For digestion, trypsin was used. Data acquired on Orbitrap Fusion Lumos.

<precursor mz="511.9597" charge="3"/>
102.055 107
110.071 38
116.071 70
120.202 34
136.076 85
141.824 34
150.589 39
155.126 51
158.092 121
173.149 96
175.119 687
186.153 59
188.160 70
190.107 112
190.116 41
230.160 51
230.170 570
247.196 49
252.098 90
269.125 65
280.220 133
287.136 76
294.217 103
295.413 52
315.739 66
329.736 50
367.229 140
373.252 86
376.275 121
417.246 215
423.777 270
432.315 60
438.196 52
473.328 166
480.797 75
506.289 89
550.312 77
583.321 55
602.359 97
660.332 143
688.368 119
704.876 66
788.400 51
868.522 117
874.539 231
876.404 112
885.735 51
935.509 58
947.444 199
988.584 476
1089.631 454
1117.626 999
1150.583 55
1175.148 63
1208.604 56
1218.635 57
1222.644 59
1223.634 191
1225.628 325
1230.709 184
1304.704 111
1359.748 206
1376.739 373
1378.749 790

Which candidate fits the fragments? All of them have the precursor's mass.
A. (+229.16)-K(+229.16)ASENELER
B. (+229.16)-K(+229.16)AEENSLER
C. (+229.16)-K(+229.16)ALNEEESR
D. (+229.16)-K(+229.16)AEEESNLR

(A)
Matched b and y ion counts: 13 for A, 9 for B, 6 for C and 6 for D.

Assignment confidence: firm, 99%
Assigned peaks: 102.055: imm(E); 158.092: y(1)-NH3; 175.119: y(1); 230.170: tag ion; 287.136: y(2)-NH3; 294.217: b(1)(2+); 329.736: b(2)(2+); 373.252: b(3)(2+); 417.246: y(3); 550.312: b(6)-H2O(2+); 660.332: y(5); 874.539: b(4); 876.404: y(7); 947.444: y(8); 988.584: b(5); 1089.631: a(6); 1117.626: b(6); 1230.709: b(7); 1359.748: b(8)